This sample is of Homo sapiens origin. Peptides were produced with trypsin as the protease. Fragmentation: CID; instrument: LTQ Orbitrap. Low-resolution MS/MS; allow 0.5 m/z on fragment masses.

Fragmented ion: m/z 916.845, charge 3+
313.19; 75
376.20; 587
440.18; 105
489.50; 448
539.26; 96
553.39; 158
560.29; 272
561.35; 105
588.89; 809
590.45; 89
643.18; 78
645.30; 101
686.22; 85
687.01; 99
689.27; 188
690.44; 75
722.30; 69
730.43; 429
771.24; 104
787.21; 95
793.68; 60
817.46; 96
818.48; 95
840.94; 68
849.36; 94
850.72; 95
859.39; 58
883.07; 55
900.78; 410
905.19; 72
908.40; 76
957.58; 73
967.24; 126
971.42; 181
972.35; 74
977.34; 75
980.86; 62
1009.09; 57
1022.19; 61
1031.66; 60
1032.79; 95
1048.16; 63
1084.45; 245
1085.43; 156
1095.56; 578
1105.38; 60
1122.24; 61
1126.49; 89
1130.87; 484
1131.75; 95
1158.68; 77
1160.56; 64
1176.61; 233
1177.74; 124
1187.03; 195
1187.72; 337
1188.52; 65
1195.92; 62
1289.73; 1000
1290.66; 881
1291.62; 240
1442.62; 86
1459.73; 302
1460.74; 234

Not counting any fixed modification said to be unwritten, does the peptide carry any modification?
Yes. The peptide carries the following: a TMT 6/10/11-plex tag on the N-terminus and a TMT 6/10/11-plex tag on K20.

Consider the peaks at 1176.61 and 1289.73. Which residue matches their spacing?
Measured gap 113.12 versus residue mass 113.08: a match to leucine or isoleucine (L/I).

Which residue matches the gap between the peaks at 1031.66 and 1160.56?
The interval measures 128.90 and matches glutamate (E), residue mass 129.04.

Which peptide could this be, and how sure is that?
[TMT6plex]-PIVFYQQALPDSELTQEALK[TMT6plex] (firm, 99%)

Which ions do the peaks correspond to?
376.20 (y1), 440.18 (b2), 489.50 (y2 or b6²⁺), 539.26 (b3), 553.39 (b7²⁺), 560.29 (y3), 561.35 (y3+i), 588.89 (b8²⁺), 645.30 (b9²⁺), 689.27 (y4), 690.44 (y4+i), 730.43 (y11²⁺), 787.21 (y12²⁺), 817.46 (y5), 849.36 (b5), 859.39 (b13²⁺), 957.58 (b15-H2O²⁺), 1031.66 (y7), 1095.56 (b17²⁺), 1130.87 (b18²⁺), 1158.68 (b8-H2O), 1160.56 (y8), 1176.61 (b8), 1177.74 (b8+i), 1187.03 (b19²⁺), 1289.73 (b9), 1290.66 (b9+i), 1459.73 (y11), 1460.74 (y11+i)

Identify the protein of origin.
Centrosome-associated protein ALMS1 (ALMS1, Q8TCU4), residues 1718 to 1737.

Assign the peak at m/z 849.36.
The peak at m/z 849.36 is b5: the first 5 residues (PIVFY), charge 1+.